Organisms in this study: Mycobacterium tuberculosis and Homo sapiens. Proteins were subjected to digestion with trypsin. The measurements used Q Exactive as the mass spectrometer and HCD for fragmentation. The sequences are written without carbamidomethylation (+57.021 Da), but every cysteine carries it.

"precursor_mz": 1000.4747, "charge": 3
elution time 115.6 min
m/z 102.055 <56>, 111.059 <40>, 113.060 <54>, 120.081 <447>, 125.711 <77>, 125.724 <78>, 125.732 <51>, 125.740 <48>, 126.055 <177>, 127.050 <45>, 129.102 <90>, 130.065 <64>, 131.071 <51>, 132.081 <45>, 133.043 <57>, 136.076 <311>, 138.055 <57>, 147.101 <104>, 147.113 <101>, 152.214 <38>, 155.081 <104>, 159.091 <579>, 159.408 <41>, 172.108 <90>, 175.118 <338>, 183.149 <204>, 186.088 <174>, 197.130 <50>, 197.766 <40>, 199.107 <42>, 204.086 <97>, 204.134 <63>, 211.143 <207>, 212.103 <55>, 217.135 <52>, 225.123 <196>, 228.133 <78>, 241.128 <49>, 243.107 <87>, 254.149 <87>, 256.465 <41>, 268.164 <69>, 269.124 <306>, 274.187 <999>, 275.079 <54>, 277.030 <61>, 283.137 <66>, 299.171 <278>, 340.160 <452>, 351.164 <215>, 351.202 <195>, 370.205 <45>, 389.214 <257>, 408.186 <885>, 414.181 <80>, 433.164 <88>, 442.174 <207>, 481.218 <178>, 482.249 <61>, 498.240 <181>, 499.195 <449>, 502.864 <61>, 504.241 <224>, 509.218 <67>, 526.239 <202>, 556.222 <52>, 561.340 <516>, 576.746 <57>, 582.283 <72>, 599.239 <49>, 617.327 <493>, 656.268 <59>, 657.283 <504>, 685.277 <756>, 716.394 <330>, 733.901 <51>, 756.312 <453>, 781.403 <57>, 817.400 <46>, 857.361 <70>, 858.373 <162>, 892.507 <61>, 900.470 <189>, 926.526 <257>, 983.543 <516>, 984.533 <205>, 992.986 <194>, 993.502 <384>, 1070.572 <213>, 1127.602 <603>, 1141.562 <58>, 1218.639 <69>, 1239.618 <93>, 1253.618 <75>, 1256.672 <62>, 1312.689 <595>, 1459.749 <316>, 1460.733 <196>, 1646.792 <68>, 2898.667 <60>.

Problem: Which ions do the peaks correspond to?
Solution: y2 = 274.187 | b6 = 685.277 | y11 = 1127.602 | y13 = 1312.689 | immonium W = 159.091 | y9 = 983.543 | a6 = 657.283 | y5 = 617.327 | b7 = 756.312 | internal APGN = 340.160 | b5 = 499.195 | immonium F = 120.081 | y1 = 175.118 | y6 = 716.394 | y14 = 1459.749 | internal PGN = 269.124 | y8 = 926.526 | y3 = 389.214 | y4 = 504.241 | y10 = 1070.572 | internal PI = 211.143 | b4 = 442.174 | internal PI-CO = 183.149 | b2 = 225.123 | internal NA = 186.088 | internal PG = 155.081 | internal GNA = 243.107 | a3 = 254.149 | a4 = 414.181 | internal GPI = 268.164 | immonium C(cam) = 133.043 | internal GCG = 275.079 | a2 = 197.130

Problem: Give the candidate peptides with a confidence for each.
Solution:
#1 (-17.03)-QLGCGWAMSAPGNARFGQGSGPIVLDDVR (high)

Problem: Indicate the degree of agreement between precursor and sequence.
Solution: The m/z calculates to 1000.4799, so the error is -5.2 ppm.